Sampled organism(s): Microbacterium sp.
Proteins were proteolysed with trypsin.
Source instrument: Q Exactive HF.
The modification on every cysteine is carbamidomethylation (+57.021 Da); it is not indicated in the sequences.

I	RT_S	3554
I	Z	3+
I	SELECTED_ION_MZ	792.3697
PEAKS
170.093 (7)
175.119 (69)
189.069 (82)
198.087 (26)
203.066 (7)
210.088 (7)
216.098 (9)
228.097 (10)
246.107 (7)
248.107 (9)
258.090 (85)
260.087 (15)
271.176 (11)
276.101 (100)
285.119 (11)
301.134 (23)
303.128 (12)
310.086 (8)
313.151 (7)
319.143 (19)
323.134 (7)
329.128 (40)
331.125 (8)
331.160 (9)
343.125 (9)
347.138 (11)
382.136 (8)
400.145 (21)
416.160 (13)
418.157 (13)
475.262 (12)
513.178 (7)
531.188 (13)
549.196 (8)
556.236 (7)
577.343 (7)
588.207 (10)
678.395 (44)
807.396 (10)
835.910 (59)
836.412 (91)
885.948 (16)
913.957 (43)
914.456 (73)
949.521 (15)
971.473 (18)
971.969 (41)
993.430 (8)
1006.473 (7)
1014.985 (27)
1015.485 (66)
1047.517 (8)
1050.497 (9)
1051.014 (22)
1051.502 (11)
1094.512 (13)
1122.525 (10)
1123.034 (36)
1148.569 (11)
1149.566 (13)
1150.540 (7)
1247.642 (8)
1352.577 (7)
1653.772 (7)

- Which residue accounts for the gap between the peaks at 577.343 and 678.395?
  The distance between the peaks is 101.052, which fits the residue mass of threonine (T), 101.048.

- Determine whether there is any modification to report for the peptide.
  No modifications to list.

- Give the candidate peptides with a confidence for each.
  MGSASDGVGGYEVTDRDTAFAIR
Match probability: 99%

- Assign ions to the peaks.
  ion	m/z
y1	175.119
b2	189.069
int GSA-18	198.087
int SD	203.066
int GSA	216.098
int SAS-18	228.097
int SAS	246.107
a3	248.107
b3-18	258.090
int SDG	260.087
y2-17	271.176
b3	276.101
int GSAS	303.128
a4	319.143
b4-18	329.128
int ASDG	331.125
b4	347.138
b5-18	416.160
y8^2	475.262
b6-18	531.188
b6	549.196
y5	577.343
b7-18	588.207
y6	678.395
y14^2	807.396
y15^2	835.910
y15^2 M+1	836.412
y17^2	913.957
y17^2 M+1	914.456
y8	949.521
y18^2	971.473
y19-17^2	1006.473
y19^2	1014.985
y9-17	1047.517
y20^2	1050.497
y22^2	1122.525
y10-17	1148.569
y10-17 M+1	1149.566
y11-17	1247.642
y15-17	1653.772